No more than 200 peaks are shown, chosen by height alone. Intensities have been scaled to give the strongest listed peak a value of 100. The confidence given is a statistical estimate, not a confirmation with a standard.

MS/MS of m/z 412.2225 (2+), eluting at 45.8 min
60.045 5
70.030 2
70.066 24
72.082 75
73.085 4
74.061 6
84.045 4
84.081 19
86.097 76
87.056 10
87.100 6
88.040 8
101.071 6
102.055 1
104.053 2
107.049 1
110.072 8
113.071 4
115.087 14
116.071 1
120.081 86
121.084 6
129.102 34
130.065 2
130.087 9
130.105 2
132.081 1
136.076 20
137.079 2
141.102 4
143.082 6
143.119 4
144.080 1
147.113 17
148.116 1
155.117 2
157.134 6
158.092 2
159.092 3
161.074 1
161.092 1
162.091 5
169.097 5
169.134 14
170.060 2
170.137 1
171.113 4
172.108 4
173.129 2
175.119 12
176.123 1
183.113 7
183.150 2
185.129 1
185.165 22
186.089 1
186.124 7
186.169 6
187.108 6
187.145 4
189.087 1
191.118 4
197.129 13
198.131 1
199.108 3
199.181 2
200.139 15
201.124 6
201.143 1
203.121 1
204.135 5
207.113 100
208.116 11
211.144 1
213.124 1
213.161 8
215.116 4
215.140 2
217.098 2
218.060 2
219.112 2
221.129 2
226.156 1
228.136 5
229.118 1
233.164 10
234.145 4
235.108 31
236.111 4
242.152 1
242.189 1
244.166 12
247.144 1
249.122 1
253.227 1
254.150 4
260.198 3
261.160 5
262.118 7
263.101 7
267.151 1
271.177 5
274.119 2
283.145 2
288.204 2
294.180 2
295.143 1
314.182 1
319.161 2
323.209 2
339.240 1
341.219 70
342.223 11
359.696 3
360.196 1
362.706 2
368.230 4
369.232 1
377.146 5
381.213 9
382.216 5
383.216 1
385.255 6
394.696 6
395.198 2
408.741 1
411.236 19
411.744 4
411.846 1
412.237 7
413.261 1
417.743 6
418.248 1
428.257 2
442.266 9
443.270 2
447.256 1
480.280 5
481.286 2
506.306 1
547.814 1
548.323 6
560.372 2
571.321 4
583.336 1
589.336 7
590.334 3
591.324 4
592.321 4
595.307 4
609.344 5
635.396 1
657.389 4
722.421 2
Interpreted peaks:
147.113  y1 +K
244.166  y2 +P
341.219  y3 +P
442.266  y4 +T
589.336  y5 +F
235.108  b2 +SF
129.102  y1-H2O
130.087  y1-NH3
226.156  y2-H2O
323.209  y3-H2O
213.124  y4-NH3(2+)
571.321  y5-H2O
217.098  b2-H2O
60.045  a1
207.113  a2
70.066  P immonium
74.061  T immonium
84.081  K-NH3 immonium
120.081  F immonium
121.084  F immonium 13C
130.105  y1-H2O 13C
148.116  y1 13C
208.116  a2 13C
236.111  b2 13C
342.223  y3 13C
443.270  y4 13C
Proposed peptide: SFFTPPK
P(correct): 99%
PTMs: none; Molecular formula: C41H58N8O10; Explained intensity: 42%; Bond coverage: 5 of 6; Precursor neutral mass: 822.430 Da; Order taken from the database: S1-F2

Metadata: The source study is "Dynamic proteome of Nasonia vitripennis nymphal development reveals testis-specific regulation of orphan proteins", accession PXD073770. The sample derives from Nasonia vitripennis. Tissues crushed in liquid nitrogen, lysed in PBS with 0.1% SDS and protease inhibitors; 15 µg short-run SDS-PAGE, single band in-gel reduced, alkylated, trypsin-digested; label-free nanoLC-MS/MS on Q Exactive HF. Proteins were proteolysed with trypsin. Tandem mass spectra were obtained on Q Exactive HF.